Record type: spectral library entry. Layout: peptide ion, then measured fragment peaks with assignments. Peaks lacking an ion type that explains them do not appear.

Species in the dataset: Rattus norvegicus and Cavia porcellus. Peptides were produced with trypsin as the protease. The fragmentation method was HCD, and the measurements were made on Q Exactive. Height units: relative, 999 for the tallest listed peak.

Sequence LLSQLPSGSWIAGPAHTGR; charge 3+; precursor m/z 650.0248
158.09 99 y1-NH3
159.09 302 immonium W
175.12 358 y1
199.18 520 a2
224.10 97 internal-PSG-H2O
226.12 134 internal-AGP
227.18 271 b2
242.11 98 internal-PSG
242.15 87 internal-IAG
311.17 173 internal-LSQ-H2O
329.15 157 internal-PSGS
329.18 140 internal-LSQ
333.19 84 y3
424.26 85 b4-H2O
453.23 81 y4-NH3
470.25 93 y4
515.23 102 internal-PSGSW
628.31 91 internal-PSGSWI
638.34 250 y6
695.36 661 y7
748.39 78 y8-H2O
766.40 999 y8
862.45 86 y9-NH3
879.48 321 y9
1065.56 139 y10
1152.59 88 y11
1209.61 104 y12
1296.64 101 y13
1393.71 157 y14
1394.70 163 y14 isotope
Confidence: secure, 99%

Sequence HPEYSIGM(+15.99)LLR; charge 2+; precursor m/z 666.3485
102.06 80 immonium E
104.05 25 immonium M
110.07 741 immonium H
112.09 37 immonium R-NH3
136.08 999 immonium Y
158.09 84 y1-NH3
175.12 363 y1
217.11 23 b2-H2O
235.12 275 b2
271.18 28 y2-NH3
288.20 29 y2
346.15 316 b3-H2O
390.17 33 internal-PEY
401.29 24 y3
541.35 72 y5-CH4SO
605.35 30 y5
654.43 41 y6-CH4SO
741.46 99 y7-CH4SO
805.47 24 y7
904.53 194 y8-CH4SO
968.53 25 y8
1033.57 97 y9-CH4SO
1130.62 93 y10-CH4SO
Confidence: secure, 99%